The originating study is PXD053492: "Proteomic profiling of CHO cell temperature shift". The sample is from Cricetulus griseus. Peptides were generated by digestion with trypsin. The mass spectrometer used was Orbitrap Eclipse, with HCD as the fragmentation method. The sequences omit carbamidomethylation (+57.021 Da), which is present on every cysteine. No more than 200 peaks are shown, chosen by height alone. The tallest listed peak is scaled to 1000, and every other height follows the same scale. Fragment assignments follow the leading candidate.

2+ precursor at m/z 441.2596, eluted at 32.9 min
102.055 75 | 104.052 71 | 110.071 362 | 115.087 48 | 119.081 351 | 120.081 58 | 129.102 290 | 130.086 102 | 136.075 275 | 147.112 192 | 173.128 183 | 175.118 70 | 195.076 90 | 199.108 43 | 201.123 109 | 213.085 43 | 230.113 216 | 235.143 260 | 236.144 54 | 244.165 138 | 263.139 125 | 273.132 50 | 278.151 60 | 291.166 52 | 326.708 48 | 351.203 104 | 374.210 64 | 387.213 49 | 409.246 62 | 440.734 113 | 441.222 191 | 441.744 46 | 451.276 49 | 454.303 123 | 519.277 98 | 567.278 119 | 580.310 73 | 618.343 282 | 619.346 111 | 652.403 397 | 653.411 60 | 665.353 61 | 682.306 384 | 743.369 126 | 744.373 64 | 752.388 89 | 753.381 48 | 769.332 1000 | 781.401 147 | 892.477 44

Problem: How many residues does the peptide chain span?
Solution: Residue count: 8.

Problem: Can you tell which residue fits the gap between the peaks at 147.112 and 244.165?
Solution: Between the peaks lies a gap of 97.053, matching proline (P), for which the residue mass is 97.053.

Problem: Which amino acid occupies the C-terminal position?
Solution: Lysine, symbol K.

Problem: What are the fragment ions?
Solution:
m/z 147.11: y_1 +K
m/z 244.17: y_2 +P
m/z 454.30: y_4 +PL
m/z 652.40: y_6 +PT
m/z 326.71: y_6²⁺
m/z 230.11: b_2 +TQ
m/z 129.10: y_1-H2O
m/z 130.09: y_1-NH3
m/z 213.09: b_2-NH3
m/z 653.41: y_6+i

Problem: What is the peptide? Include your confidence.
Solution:
- TQPTPLPK (strong)
Likely also present: ISDSEGFK (2+), giving b_2 201.12, y_3 351.20, y_5 567.28, y_6 682.31, y_7 769.33